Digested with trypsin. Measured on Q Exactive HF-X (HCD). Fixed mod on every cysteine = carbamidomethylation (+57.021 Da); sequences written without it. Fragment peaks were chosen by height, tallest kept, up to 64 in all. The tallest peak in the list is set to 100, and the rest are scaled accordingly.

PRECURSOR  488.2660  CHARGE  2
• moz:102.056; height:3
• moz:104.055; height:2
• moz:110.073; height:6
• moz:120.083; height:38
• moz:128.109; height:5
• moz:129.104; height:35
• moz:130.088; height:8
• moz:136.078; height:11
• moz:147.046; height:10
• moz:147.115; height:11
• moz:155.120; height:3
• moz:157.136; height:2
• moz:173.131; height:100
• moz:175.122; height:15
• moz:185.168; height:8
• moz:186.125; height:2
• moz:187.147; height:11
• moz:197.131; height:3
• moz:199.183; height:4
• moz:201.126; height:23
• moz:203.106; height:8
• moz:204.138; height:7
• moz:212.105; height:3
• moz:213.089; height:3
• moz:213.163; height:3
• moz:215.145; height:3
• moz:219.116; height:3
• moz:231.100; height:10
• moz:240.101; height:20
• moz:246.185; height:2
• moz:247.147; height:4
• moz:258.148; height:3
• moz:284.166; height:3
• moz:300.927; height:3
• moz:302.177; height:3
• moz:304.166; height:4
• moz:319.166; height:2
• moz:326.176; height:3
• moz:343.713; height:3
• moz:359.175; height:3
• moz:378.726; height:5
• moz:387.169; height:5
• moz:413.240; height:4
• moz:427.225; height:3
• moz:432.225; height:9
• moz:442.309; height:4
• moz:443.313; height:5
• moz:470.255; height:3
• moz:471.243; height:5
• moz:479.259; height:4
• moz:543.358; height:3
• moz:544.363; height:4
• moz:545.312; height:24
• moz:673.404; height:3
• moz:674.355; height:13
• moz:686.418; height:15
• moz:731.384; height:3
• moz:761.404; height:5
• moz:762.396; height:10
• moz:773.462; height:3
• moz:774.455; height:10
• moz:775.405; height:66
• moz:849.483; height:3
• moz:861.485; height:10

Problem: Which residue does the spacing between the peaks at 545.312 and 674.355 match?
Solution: With a residue mass of 129.043, glutamate (E) matches the gap of 129.043.

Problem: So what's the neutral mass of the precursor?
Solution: 974.517 Da. Working: subtract the proton mass 1.00728 from the m/z, then multiply by 2.

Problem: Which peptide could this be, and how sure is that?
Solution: SITELQER - 99%

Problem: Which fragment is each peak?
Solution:
* 102.056 = E immonium
* 173.131 = a2
* 175.122 = y1
* 201.126 = b2
* 203.106 = internal TE-CO
* 213.089 = internal TE-H2O
* 231.100 = internal TE
* 284.166 = b3-H2O
* 302.177 = b3
* 304.166 = y2
* 432.225 = y3
* 479.259 = prec-H2O^2
* 545.312 = y4
* 674.355 = y5
* 775.405 = y6

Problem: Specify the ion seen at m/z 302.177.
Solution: m/z 302.177 is identified as b3, representing the first 3 residues (SIT), charge 1+.

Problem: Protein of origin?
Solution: Sensor histidine kinase (CNY62_01610, A0A1D2LZ96, Brochothrix thermosphacta), residues 109 to 116; number of other genes with the same peptide: 1.